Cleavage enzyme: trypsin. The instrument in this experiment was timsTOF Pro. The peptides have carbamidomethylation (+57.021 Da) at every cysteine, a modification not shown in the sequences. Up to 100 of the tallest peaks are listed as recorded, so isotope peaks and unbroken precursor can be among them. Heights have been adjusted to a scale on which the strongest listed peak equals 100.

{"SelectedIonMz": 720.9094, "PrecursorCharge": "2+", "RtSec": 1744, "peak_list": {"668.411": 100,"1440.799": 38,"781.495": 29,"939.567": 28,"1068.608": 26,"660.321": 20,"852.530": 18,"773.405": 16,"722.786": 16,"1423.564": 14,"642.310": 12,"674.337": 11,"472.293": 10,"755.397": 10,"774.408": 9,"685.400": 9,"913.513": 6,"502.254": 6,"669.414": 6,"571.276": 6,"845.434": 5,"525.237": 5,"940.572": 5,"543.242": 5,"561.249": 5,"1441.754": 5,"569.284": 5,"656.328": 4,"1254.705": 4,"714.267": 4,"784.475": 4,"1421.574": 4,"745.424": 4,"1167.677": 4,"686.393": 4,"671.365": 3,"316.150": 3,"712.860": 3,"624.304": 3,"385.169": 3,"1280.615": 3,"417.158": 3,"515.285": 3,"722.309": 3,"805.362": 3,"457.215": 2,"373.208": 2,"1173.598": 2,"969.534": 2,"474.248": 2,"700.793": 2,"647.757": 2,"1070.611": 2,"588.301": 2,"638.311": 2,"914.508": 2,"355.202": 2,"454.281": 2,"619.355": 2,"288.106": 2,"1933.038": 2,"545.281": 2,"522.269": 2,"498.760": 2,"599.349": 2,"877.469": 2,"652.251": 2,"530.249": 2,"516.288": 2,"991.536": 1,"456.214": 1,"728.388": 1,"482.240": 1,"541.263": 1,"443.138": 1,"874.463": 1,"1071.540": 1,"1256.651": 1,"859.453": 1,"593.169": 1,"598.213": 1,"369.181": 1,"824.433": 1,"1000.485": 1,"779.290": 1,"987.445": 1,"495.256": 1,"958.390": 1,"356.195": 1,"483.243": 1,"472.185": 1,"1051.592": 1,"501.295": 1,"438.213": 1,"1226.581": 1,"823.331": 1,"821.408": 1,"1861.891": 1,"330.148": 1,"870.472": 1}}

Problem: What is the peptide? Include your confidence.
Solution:
1) VSSVESAIPVPTVR	99%

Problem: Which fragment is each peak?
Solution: 316.150 internal SVE, 355.202 b4-H2O, 373.208 b4, 454.281 y4-H2O, 472.293 y4, 502.254 b5, 571.276 b6-H2O, 619.355 y12-NH3++, 642.310 b7-H2O, 660.321 b7, 668.411 y6, 669.414 y6 13C, 671.365 y13++, 755.397 b8-H2O, 773.405 b8, 774.408 b8 13C, 781.495 y7, 852.530 y8, 870.472 b9, 939.567 y9, 940.572 y9 13C, 969.534 b10, 1051.592 y10-NH3, 1068.608 y10, 1167.677 y11, 1254.705 y12